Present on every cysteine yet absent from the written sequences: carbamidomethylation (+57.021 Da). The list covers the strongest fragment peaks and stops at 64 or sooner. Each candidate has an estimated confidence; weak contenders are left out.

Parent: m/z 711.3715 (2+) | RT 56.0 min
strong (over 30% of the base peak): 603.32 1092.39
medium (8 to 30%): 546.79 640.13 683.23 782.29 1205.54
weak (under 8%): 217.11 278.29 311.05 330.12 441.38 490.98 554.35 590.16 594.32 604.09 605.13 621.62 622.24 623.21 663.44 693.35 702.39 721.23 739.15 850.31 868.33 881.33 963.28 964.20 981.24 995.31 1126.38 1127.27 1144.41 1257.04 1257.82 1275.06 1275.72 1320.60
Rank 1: TDLPNVVELYMK - almost certain, 99%
Modified residues: none | Formula: C64H104N14O20S | Calculated mass: 1420.7272 Da | Explained intensity: 89% | Order taken from the database: T1-D2, M11-K12
Peak assignments: 554.35 = y4, 683.23 = y5, 782.29 = y6, 881.33 = y7, 995.31 = y8, 1092.39 = y9, 546.79 = y9^2+, 1205.54 = y10, 603.32 = y10^2+, 217.11 = b2, 330.12 = b3, 640.13 = b6, 739.15 = b7, 868.33 = b8, 981.24 = b9, 1144.41 = b10, 594.32 = y10-H2O^2+, 622.24 = b6-H2O, 721.23 = b7-H2O, 850.31 = b8-H2O, 963.28 = b9-H2O, 702.39 = p-H2O^2+, 964.20 = b9-H2O iso1

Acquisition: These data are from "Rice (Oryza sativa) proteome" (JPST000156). The sample was obtained from Oryza sativa. Protease used: trypsin. Instrument: LTQ Orbitrap (fragmentation by CID). Expect fragment mass errors of up to 0.5 m/z.